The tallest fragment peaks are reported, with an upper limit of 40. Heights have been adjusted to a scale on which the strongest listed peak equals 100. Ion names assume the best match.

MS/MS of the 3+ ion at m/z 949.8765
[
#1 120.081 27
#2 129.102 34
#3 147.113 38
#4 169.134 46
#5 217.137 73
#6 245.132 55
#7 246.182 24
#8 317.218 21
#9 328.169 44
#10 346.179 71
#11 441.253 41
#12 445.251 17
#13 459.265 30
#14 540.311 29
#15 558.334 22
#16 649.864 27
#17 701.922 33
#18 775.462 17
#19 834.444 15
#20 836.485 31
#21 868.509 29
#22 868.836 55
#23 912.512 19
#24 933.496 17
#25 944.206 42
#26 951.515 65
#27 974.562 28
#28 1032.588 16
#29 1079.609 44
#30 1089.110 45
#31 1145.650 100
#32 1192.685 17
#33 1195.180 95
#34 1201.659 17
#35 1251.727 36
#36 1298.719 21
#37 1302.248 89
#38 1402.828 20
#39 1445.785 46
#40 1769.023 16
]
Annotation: {"147.113": "y1 +K", "246.182": "y2 +V", "317.218": "y3 +A", "836.485": "y8", "951.515": "y9 +D", "1079.609": "y10 +K", "540.311": "y10^2+", "1192.685": "y11 +L", "1402.828": "y13 +PL", "701.922": "y13^2+", "775.462": "y14^2+ +F", "974.562": "y17^2+ +LRE", "1089.110": "y19^2+ +ND", "1145.650": "y20^2+ +L", "1195.180": "y21^2+ +V", "1251.727": "y22^2+ +I", "1302.248": "y23^2+ +T", "245.132": "b2 +LM", "346.179": "b3 +T", "459.265": "b4 +I", "558.334": "b5 +V", "1298.719": "b11", "649.864": "b11^2+", "1445.785": "b12 +F", "1769.023": "b15 +PLL", "129.102": "y1-H2O", "933.496": "y9-H2O", "328.169": "b3-H2O", "441.253": "b4-H2O", "217.137": "a2", "944.206": "precursor-NH3^3+", "445.251": "internal-MTIV", "120.081": "imm(F)"}
Ranking:
1. LMTIVLNDLREFPLLKDTAAYLAVK | firm
Molecular formula: C132H219N31O36S
Precursor mass error: +3.4 ppm
Bond coverage: 15 of 24
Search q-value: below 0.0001
From protein: Polyphosphate kinase (ppk, F0RIP0)
Location: 139-163
Taxon: Cellulophaga lytica
Neutral mass: 2846.608 Da
Residues whose order the peaks leave open: L1-M2, N7-D8, L9-E11, P13-L14, T18-L22

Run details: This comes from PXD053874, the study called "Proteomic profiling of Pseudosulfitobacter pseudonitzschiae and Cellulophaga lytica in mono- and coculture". The study's record names Cellulophaga lytica and Pseudosulfitobacter pseudonitzschiae. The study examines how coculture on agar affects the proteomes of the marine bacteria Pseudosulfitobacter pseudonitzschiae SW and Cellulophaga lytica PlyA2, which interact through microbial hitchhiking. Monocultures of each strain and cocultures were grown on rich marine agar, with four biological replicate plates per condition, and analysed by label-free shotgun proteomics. The sample: material: cells from agar colonies; medium: RMAR agar (1.2% agar). The sample was digested using trypsin. Spectra were recorded on Orbitrap Exploris 480 using HCD fragmentation.